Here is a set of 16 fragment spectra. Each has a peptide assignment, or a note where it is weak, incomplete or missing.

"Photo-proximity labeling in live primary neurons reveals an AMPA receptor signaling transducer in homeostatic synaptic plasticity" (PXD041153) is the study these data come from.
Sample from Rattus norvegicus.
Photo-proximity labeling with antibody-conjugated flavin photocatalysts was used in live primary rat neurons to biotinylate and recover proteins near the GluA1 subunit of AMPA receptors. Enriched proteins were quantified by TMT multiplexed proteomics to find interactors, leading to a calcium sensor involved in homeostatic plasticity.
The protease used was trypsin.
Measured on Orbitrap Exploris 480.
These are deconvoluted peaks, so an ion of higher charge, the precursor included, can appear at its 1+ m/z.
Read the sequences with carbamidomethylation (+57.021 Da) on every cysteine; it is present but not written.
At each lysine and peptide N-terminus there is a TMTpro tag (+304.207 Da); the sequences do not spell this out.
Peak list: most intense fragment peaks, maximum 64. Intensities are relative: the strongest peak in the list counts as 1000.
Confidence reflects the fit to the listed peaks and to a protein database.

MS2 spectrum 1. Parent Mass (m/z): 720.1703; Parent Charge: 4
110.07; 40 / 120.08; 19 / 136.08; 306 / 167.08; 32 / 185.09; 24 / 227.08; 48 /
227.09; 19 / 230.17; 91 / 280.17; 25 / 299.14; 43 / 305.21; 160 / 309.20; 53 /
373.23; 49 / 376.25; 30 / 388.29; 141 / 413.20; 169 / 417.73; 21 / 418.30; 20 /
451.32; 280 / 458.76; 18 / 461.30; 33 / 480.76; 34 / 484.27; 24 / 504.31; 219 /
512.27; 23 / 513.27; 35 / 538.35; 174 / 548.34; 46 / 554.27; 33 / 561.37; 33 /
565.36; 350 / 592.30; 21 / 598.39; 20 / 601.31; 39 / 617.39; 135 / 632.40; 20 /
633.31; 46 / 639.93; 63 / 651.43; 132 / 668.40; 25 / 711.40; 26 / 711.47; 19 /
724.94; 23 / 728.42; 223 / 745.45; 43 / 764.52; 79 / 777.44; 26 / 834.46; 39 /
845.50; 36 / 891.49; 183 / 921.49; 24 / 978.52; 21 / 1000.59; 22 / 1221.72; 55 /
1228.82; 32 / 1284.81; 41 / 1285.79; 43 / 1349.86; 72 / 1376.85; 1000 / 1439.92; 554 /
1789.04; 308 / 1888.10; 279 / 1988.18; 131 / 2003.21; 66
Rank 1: AQIQAQKPSIDVVYYNK
Probability correct: 99%
Not ruled out: none
Theoretical neutral mass: 2876.6582 Da
Backbone bonds with an ion: 11 of 16
Marked peaks:
136.08  immonium Y
167.08  internal PS-18
185.09  internal PS
305.21  intact tag
376.25  b1
413.20  internal PSID
451.32  y1
504.31  b2
512.27  internal PSIDV
548.34  y2-17
561.37  internal QK
565.36  y2
617.39  b3
632.40  internal AQK
711.40  y3-17
728.42  y3
745.45  b4
891.49  y4
1376.85  b7
1789.04  b11
1888.10  b12

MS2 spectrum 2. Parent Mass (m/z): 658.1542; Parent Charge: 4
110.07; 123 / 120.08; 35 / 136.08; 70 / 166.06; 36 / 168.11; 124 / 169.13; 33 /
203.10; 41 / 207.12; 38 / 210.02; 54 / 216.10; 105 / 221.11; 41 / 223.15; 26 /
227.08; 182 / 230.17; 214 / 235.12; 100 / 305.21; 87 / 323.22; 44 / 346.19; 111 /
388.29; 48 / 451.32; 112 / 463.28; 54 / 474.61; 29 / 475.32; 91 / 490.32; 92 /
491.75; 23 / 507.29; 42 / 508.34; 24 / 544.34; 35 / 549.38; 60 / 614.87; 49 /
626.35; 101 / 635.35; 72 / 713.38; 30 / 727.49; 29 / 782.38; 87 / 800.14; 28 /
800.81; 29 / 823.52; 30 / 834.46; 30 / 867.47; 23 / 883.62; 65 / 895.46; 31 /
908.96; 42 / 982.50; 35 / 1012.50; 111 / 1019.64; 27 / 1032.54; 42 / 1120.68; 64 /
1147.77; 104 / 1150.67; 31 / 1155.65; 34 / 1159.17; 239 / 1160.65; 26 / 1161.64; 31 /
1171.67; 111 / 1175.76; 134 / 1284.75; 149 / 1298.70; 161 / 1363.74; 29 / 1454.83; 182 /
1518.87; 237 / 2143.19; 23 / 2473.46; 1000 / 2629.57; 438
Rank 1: LEKPVPETEDKK
Probability correct: 90%
Not ruled out: none
Theoretical neutral mass: 2628.5844 Da
Backbone bonds with an ion: 5 of 11
Marked peaks:
305.21  intact tag
451.32  y1
490.32  b3^2+
614.87  y5^2+
883.62  y2
1147.77  a5
1175.76  b5
1454.83  y7
2629.57  precursor

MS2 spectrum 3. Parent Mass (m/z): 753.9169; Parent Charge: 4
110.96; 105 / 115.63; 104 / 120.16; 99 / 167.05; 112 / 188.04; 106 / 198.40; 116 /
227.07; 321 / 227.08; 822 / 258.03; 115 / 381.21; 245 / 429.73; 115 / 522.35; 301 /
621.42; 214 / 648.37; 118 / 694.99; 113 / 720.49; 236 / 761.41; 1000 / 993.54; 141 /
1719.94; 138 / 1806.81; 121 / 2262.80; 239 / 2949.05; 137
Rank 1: NIDNPAVADIYTEHAHQVVVAK
Probability correct: 60%
Not ruled out: none of these [40%]
Marked peaks:
522.35  y2
621.42  y3
720.49  y4
761.41  b4

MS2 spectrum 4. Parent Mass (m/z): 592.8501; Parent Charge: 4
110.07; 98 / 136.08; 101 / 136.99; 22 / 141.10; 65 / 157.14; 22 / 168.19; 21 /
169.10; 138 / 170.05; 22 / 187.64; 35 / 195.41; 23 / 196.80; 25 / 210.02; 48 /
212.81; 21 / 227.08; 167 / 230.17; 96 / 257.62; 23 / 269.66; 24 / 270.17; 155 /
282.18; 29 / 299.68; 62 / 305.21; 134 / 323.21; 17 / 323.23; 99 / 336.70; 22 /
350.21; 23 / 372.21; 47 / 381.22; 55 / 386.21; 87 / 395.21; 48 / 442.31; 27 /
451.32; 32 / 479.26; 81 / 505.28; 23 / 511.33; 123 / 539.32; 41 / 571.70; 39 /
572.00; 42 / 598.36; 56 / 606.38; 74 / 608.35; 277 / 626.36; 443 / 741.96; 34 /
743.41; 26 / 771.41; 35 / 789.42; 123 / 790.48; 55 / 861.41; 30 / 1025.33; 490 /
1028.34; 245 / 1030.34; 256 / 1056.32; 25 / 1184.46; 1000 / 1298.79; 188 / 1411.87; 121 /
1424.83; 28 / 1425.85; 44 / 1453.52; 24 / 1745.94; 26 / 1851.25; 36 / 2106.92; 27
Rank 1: PHSYPALSAEQKK
Probability correct: 99%
Not ruled out: none
Theoretical neutral mass: 2367.3732 Da
Backbone bonds with an ion: 9 of 12
Marked peaks:
110.07  immonium H
136.08  immonium Y
270.17  b2^2+
282.18  internal PAL
305.21  intact tag
386.21  b4-18^2+
395.21  b4^2+
442.31  y2^2+
451.32  y1
479.26  b6^2+
511.33  a2
539.32  b2
598.36  a3
606.38  y5^2+
608.35  b3-18
626.36  b3
741.96  y8^2+
771.41  b4-18
789.42  b4
790.48  y9^2+
1298.79  y6
1411.87  y7

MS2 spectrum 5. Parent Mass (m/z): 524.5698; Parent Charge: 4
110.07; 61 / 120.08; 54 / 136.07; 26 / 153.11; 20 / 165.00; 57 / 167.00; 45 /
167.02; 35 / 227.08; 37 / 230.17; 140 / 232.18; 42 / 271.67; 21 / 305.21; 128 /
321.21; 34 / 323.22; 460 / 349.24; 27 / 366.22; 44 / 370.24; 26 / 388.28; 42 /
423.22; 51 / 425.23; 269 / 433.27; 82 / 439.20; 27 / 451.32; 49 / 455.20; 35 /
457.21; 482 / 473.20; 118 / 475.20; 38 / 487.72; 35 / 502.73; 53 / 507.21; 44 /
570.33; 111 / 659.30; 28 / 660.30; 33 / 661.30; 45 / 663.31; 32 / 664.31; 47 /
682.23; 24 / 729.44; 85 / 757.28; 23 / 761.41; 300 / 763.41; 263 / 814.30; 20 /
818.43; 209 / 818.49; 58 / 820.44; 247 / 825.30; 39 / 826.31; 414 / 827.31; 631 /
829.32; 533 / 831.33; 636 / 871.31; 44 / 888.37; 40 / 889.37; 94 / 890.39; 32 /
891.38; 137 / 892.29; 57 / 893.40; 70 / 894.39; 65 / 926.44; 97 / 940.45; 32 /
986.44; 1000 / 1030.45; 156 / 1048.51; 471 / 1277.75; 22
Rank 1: QHFQKPGNVK
Probability correct: 90%
Not ruled out: none
Theoretical neutral mass: 2094.2520 Da
Backbone bonds with an ion: 4 of 9
Marked peaks:
110.07  immonium H
120.08  immonium F
305.21  intact tag
433.27  b1
451.32  y1
570.33  b2
818.49  y5
1277.75  b5

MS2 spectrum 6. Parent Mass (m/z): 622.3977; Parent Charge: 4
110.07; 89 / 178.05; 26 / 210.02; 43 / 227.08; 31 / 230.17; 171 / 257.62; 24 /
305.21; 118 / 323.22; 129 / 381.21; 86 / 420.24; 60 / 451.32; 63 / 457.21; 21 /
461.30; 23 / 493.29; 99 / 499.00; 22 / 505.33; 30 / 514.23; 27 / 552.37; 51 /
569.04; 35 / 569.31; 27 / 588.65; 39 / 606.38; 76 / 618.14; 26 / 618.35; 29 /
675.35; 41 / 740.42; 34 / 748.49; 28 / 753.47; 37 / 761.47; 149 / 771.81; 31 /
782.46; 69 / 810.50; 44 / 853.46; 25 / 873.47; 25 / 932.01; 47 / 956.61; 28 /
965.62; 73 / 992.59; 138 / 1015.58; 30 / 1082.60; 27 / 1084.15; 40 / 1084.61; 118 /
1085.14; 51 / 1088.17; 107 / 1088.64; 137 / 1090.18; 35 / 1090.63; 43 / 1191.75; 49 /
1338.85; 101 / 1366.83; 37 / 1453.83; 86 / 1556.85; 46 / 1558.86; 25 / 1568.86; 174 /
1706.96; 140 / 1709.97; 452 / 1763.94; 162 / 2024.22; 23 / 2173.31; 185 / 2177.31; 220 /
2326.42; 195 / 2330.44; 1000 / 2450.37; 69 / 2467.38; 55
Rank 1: DLKPKPITETK
Probability correct: 90%
Not ruled out: none
Theoretical neutral mass: 2485.5626 Da
Backbone bonds with an ion: 6 of 10
Marked peaks:
305.21  intact tag
420.24  b1
451.32  y1
499.00  b5^3+
505.33  a2
552.37  y2
569.04  b7^3+
618.14  precursor-17^4+
761.47  y8^2+
782.46  y4
965.62  b3
992.59  y6

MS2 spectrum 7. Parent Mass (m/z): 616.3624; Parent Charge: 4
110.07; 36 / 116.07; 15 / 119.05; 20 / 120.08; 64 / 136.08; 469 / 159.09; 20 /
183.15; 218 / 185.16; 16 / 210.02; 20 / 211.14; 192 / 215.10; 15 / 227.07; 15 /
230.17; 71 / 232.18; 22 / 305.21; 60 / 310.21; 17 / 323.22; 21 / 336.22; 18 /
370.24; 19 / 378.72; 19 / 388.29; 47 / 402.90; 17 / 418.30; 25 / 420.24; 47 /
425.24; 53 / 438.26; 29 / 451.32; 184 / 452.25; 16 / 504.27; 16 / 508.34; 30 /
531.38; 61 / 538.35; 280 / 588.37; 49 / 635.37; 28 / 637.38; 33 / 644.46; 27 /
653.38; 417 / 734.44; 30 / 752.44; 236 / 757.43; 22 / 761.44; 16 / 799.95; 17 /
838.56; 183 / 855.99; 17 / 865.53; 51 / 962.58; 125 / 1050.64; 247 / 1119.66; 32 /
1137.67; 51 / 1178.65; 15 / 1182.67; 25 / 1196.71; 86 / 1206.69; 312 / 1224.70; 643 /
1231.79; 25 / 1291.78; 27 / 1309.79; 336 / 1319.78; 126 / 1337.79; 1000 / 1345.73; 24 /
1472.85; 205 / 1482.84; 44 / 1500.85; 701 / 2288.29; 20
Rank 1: TKPDSSLYPLVDSK
Probability correct: 99%
Not ruled out: none
Theoretical neutral mass: 2461.4250 Da
Backbone bonds with an ion: 11 of 13
Marked peaks:
136.08  immonium Y
183.15  internal PL-28
211.14  internal PL
215.10  internal VD
305.21  intact tag
310.21  internal PLV
425.24  internal PLVD
451.32  y1
538.35  y2
635.37  y3-18
653.38  y3
734.44  y4-18
752.44  y4
838.56  b2
855.99  b10^2+
865.53  y5
962.58  y6
1050.64  b4
1119.66  b5-18
1137.67  b5
1196.71  a6
1206.69  b6-18
1224.70  b6
1309.79  a7
1319.78  b7-18
1337.79  b7
1472.85  a8
1482.84  b8-18
1500.85  b8

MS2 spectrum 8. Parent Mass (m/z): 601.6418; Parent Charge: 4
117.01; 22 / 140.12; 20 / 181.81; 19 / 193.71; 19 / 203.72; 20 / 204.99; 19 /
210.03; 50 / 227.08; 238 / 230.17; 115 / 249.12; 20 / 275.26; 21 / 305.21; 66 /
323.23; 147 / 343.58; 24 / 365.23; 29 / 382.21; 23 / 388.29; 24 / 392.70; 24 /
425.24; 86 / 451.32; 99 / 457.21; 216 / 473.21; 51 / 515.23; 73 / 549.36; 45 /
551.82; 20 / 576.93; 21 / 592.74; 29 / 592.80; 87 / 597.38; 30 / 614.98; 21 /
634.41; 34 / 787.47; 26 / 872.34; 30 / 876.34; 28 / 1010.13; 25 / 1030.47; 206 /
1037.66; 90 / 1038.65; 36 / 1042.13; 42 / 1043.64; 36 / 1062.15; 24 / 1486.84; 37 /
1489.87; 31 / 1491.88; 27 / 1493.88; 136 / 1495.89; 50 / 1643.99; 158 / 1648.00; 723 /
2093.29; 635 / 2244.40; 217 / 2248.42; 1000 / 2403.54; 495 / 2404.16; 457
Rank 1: SKGGVVGIKVDK
Probability correct: 90%
Not ruled out: none
Theoretical neutral mass: 2402.5367 Da
Backbone bonds with an ion: 5 of 11
Marked peaks:
305.21  intact tag
451.32  y1
549.36  y4^2+
597.38  b7^2+
634.41  y6^2+
1037.66  b5
2403.54  precursor

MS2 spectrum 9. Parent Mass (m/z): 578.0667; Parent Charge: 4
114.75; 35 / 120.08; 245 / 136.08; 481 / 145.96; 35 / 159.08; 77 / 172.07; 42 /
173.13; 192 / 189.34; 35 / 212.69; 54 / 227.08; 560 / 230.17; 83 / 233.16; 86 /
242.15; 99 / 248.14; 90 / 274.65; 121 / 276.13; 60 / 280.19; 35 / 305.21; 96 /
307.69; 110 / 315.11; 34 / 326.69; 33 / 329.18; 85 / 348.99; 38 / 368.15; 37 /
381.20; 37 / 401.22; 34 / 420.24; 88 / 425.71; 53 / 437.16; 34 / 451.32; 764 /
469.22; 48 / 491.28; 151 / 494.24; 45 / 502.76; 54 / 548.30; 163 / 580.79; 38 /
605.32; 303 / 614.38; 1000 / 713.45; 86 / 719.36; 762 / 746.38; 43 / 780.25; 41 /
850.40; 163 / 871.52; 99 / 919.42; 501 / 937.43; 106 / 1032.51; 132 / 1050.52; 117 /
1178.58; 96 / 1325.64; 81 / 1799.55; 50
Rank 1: DAGGNMSIQFLGTVYK
Probability correct: 99%
Not ruled out: none
Theoretical neutral mass: 2308.2382 Da
Backbone bonds with an ion: 14 of 15
Marked peaks:
120.08  immonium F
136.08  immonium Y
159.08  internal GT
172.07  internal GN
242.15  internal IQ
248.14  internal QF-28
276.13  internal QF
305.21  intact tag
307.69  y2^2+
329.18  internal SIQ
420.24  b1
451.32  y1
491.28  b2
548.30  b3
605.32  b4
614.38  y2
713.45  y3
719.36  b5
850.40  b6
871.52  y5
919.42  b7-18
937.43  b7
1032.51  b8-18
1050.52  b8
1178.58  b9
1325.64  b10

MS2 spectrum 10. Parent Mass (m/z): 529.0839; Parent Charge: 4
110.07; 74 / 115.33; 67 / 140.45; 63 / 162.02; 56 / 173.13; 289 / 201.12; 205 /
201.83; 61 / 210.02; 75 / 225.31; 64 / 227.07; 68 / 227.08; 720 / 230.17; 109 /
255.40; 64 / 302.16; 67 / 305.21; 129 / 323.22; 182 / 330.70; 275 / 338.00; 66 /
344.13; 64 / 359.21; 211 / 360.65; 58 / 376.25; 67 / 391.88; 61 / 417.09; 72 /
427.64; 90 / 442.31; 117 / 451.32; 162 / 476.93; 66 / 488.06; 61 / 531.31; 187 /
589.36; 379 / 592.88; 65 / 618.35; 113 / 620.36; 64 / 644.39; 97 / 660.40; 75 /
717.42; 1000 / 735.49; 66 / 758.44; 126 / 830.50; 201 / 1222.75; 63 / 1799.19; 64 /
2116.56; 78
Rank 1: AANGVVLATEKK
Probability correct: 98%
Not ruled out: none
Theoretical neutral mass: 2112.3088 Da
Backbone bonds with an ion: 6 of 11
Marked peaks:
305.21  intact tag
376.25  b1
442.31  y2^2+
451.32  y1
592.88  y5^2+
618.35  b4
717.42  b5

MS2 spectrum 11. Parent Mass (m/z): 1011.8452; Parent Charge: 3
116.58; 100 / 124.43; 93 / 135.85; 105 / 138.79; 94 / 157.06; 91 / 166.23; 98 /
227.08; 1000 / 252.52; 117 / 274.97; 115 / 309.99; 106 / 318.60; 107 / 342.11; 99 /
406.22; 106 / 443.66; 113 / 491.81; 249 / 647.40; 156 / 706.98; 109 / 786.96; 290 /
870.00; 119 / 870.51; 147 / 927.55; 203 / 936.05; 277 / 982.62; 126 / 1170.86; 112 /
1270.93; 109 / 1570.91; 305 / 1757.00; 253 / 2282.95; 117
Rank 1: STGKPTLYNVSLIM(+15.99)SDTASTCY
Probability correct: 60%
Not ruled out: none of these [40%]
Marked peaks:
342.11  y2
491.81  b4^2+
647.40  b7^2+
870.00  b11-18^2+
982.62  b4
1570.91  b9
1757.00  b11

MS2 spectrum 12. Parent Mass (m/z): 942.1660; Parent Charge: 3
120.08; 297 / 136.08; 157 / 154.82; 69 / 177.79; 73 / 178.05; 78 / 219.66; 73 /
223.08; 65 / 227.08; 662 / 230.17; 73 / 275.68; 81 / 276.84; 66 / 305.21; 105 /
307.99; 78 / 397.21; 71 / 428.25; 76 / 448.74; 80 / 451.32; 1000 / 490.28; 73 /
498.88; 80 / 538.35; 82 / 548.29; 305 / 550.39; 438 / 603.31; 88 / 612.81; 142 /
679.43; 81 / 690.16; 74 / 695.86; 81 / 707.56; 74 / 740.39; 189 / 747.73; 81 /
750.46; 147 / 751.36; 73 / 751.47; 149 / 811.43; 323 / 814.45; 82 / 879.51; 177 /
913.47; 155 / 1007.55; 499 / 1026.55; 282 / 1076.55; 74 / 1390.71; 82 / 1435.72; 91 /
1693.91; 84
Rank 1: NYASATLSEFLSEEVEAEVK
Probability correct: 90%
Not ruled out: none
Theoretical neutral mass: 2823.4675 Da
Backbone bonds with an ion: 7 of 19
Marked peaks:
120.08  immonium F
136.08  immonium Y
305.21  intact tag
451.32  y1
550.39  y2
679.43  y3
740.39  b4
750.46  y4
811.43  b5
879.51  y5

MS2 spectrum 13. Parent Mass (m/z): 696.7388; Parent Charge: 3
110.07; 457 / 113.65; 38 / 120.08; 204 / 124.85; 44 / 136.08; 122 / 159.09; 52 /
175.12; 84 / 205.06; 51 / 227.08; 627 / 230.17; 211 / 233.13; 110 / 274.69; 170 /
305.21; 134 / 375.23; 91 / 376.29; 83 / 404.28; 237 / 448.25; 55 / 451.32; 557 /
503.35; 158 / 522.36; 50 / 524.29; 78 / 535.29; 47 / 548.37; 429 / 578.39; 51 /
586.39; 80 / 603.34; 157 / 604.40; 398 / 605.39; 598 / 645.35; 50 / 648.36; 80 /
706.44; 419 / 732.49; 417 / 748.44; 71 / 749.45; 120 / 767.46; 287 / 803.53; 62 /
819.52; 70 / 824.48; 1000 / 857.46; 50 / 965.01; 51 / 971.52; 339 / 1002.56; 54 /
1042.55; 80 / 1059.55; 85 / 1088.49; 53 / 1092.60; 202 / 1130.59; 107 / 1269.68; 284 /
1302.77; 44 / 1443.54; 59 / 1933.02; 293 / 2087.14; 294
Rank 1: VVTYGM(+15.99)ANLLTGPK
Probability correct: 99%
Not ruled out: none
Theoretical neutral mass: 2087.1946 Da
Backbone bonds with an ion: 12 of 13
Marked peaks:
136.08  immonium Y
205.06  internal GM(+15.99)
274.69  y2^2+
305.21  intact tag
376.29  a1
404.28  b1
451.32  y1
503.35  b2
548.37  y2
586.39  b3-18
604.40  b3
605.39  y3
706.44  y4
749.45  b4-18
767.46  b4
819.52  y5
824.48  b5
971.52  b6
1042.55  b7
1092.60  b8-64
1269.68  b9

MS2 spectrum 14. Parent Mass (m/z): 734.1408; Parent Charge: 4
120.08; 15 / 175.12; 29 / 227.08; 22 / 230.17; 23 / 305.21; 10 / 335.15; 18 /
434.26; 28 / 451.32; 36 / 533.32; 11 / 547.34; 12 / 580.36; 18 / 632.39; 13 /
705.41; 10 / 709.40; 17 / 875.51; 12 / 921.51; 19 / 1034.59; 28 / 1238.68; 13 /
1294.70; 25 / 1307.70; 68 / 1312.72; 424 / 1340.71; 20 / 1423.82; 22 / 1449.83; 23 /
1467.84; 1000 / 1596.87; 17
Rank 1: DLVTQQLPHLM(+15.99)PSNCGLEEK
Probability correct: 90%
Not ruled out: none
Theoretical neutral mass: 2932.5284 Da
Backbone bonds with an ion: 7 of 19
Marked peaks:
305.21  intact tag
451.32  y1
533.32  b2
580.36  y2
632.39  b3
709.40  y3
1449.83  b10
1596.87  b11

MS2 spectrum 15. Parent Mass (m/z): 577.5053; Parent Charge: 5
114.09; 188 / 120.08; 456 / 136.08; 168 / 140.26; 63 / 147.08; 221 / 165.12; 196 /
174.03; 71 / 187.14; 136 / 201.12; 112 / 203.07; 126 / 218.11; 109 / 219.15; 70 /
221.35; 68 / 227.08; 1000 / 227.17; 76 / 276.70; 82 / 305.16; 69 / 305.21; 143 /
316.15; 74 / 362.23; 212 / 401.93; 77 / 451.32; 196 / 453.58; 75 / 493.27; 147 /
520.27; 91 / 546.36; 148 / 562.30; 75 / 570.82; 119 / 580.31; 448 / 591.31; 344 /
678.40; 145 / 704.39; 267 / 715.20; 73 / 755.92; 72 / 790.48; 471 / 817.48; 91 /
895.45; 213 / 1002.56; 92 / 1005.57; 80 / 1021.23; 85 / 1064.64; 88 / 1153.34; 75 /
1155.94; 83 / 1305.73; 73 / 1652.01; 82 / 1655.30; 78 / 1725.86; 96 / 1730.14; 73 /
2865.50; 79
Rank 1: GMSISDLAGTLSTDDLNALIAHAHR
Probability correct: 90%
Not ruled out: none
Theoretical neutral mass: 2882.4881 Da
Backbone bonds with an ion: 9 of 24
Marked peaks:
305.21  intact tag
316.15  internal ISD
362.23  b1
493.27  b2
520.27  y4
562.30  b3-18
580.31  b3
591.31  y5
704.39  y6
817.48  y7
895.45  b6
1002.56  y9

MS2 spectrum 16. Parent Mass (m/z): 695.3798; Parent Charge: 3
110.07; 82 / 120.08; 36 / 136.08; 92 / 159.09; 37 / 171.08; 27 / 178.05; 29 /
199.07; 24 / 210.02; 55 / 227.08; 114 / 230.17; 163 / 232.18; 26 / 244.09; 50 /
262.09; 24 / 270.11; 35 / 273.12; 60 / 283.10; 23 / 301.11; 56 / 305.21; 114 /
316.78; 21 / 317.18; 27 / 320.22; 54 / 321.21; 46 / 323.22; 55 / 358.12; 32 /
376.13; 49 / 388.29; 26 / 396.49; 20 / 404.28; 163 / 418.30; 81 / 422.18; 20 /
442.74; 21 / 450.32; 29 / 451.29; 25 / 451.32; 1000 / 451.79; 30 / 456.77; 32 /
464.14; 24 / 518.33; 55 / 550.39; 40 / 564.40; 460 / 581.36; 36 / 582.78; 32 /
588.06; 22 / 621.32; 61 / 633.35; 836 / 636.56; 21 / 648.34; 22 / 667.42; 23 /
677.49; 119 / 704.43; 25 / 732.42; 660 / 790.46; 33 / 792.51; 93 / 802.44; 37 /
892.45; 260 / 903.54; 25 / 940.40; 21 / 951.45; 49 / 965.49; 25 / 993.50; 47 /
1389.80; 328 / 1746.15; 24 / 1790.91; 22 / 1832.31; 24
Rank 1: VNDVCTNGQDLIK
Probability correct: 99%
Not ruled out: none
Theoretical neutral mass: 2083.1229 Da
Backbone bonds with an ion: 10 of 12
Marked peaks:
244.09  internal QD
262.09  internal CT
273.12  internal TNG
301.11  internal GQD
305.21  intact tag
358.12  internal CTN-18
376.13  internal CTN
404.28  b1
451.32  y1
451.79  y5-18^2+
518.33  b2
564.40  y2
633.35  b3
677.49  y3
704.43  a4
732.42  b4
792.51  y4
892.45  b5
903.54  y5-17
993.50  b6